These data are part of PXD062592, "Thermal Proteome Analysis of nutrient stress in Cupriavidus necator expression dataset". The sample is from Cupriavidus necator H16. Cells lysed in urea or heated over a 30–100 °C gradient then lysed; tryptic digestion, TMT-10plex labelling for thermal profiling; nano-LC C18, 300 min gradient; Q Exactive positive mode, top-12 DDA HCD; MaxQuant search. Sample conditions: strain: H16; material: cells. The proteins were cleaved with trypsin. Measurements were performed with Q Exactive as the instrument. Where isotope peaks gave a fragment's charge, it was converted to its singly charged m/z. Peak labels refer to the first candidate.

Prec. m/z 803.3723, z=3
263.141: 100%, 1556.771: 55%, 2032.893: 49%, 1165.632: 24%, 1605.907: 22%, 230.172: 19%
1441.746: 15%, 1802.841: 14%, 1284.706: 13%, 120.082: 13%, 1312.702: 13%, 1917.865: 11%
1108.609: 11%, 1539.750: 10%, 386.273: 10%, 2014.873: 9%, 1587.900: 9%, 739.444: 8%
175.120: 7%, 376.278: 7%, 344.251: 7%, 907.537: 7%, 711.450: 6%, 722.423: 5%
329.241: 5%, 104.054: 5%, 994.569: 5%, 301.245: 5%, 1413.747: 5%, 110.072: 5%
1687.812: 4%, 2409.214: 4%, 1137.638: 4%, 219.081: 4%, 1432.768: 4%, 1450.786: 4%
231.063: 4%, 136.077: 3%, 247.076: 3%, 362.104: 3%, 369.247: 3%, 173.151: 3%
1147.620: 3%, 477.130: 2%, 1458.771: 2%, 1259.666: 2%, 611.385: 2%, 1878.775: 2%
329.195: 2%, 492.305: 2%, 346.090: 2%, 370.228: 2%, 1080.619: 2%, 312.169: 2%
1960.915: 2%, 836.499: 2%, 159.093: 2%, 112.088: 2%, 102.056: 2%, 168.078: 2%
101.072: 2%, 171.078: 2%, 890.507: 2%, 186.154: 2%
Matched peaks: 263.141 [y2], 1556.771 [b12], 2032.893 [b16], 1165.632 [b9], 230.172 [tag ion], 1441.746 [b11], 1802.841 [b14], 1284.706 [a10], 120.082 [imm. F], 1312.702 [b10], 1917.865 [b15], 1108.609 [b8], 1539.750 [b12-NH3], 386.273 [b1], 2014.873 [b16-H2O], 739.444 [b4], 907.537 [b6], 711.450 [a4], 722.423 [b4-NH3], 104.054 [imm. M], 994.569 [b7], 1413.747 [a11], 1687.812 [b13], 1137.638 [a9], 219.081 [internal-DM-CO], 231.063 [internal-DD], 247.076 [internal-DM], 362.104 [internal-DMD], 1147.620 [b9-H2O], 477.130 [internal-DMDD], 611.385 [b3], 346.090 [internal-DDD], 370.228 [b4²⁺], 1080.619 [a8], 836.499 [b5], 112.088 [imm. R-NH3], 102.056 [imm. E], 101.072 [imm. Q], 890.507 [b6-NH3]
Plausible peptides: {"[+229.1629]-RPQQPASNGFEDMDDDIPF": 0.99}
Mods: a TMT 6/10/11-plex tag on the N-terminus | Chemical formula: C101[13C]4H155N26[15N]O36S | Calculated monoisotopic mass: 2407.0953 Da | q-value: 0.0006 | Order not shown by the fragments: P2-Q3, P18-F19